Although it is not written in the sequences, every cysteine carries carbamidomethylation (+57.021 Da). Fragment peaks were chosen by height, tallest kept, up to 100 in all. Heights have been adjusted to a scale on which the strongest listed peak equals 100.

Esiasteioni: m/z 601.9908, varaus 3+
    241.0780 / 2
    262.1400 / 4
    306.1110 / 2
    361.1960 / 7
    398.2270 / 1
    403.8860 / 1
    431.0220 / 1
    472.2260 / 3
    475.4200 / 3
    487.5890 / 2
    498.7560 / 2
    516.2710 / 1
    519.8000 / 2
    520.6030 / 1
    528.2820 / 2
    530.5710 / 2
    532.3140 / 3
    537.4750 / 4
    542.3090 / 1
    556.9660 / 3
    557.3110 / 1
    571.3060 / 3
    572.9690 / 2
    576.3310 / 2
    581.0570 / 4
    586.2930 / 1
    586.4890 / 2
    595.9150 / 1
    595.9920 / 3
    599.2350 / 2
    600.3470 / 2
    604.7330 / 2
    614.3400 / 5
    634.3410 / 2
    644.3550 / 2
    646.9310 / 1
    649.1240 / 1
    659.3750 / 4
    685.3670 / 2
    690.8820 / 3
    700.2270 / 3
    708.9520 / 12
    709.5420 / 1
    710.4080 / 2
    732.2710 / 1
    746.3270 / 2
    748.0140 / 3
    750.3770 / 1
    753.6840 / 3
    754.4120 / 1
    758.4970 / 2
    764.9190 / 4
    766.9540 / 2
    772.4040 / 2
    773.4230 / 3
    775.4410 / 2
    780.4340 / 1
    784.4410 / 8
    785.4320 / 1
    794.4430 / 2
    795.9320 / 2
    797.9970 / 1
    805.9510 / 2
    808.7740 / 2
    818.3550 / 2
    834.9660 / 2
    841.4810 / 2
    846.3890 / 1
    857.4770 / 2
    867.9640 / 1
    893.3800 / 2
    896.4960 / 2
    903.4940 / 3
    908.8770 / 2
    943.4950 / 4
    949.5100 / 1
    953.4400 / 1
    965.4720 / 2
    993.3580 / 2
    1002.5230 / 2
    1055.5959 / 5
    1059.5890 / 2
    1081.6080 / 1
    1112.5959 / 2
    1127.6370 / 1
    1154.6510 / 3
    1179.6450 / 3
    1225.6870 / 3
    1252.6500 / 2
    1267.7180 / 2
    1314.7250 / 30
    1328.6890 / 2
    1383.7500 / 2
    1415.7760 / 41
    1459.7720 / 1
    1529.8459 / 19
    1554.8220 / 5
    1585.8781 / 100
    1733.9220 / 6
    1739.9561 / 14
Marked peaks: 262.1400: y2 +DK; 773.4230: y7; 1314.7250: y12; 1415.7760: y13 +T; 764.9190: y14(2+) +I; 1585.8781: y15 +G; 516.2710: b10(2+); 784.4410: y15-18(2+); 472.2260: b5-18; 595.9920: p-18(3+)
Plausible peptides:
- AM[Oxidation]GITSGRLQELGLVDK: 65%
Precursor neutral mass: 1802.951 Da

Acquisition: Proteolytic enzyme: trypsin. Acquired on timsTOF Pro.